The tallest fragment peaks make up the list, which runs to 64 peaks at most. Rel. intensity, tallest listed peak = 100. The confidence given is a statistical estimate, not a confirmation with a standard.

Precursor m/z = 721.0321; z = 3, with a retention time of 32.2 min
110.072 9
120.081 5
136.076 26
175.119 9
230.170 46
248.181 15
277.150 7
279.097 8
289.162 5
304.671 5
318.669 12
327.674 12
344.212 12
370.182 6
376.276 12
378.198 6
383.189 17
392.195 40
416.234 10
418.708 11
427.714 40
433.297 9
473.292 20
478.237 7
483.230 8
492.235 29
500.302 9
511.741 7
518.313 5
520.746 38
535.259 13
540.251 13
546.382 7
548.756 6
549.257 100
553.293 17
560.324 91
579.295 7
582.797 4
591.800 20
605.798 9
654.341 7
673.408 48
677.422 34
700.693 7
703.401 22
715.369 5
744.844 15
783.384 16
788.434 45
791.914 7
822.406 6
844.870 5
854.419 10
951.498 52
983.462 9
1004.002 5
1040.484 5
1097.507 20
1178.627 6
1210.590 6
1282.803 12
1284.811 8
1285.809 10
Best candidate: (tmt)-GEHTEAEGGIYDISN(-nh3)K(tmt)
Confidence: moderate, 75%
Observed mass: 2160.074 Da
Peaks accounted for:
110.072 9 imm. H
120.081 5 ?
136.076 26 imm. Y
175.119 9 ?
230.170 46 intact tag
248.181 15 ?
277.150 7 b3++
279.097 8 int(YD)
289.162 5 ?
304.671 5 ?
318.669 12 b4-H2O++
327.674 12 b4++
344.212 12 ?
370.182 6 ?
376.276 12 y1
378.198 6 ?
383.189 17 b5-H2O++
392.195 40 b5++
416.234 10 b2
418.708 11 b6-H2O++
427.714 40 b6++
433.297 9 ?
473.292 20 y2
478.237 7 ?
483.230 8 b7-H2O++
492.235 29 b7++
500.302 9 ?
511.741 7 b8-H2O++
518.313 5 ?
520.746 38 b8++
535.259 13 ?
540.251 13 b9-H2O++
546.382 7 ?
548.756 6 ?
549.257 100 b9++
553.293 17 b3
560.324 91 y3
579.295 7 ?
582.797 4 ?
591.800 20 ?
605.798 9 b10++
654.341 7 b4
673.408 48 y4
677.422 34 ?
700.693 7 ?
703.401 22 ?
715.369 5 ?
744.844 15 b12++
783.384 16 b5
788.434 45 y5
791.914 7 ?
822.406 6 ?
844.870 5 ?
854.419 10 b6
951.498 52 y6
983.462 9 b7
1004.002 5 ?
1040.484 5 b8
1097.507 20 b9
1178.627 6 y9
1210.590 6 b10
1282.803 12 ?
1284.811 8 ?
1285.809 10 ?

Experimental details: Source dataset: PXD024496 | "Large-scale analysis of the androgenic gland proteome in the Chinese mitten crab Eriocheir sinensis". The sample originates from Eriocheir sinensis. Recorded for this sample: material: androgenic gland. Protein cleavage by trypsin. Mass spectrometer Q Exactive HF, fragmentation HCD.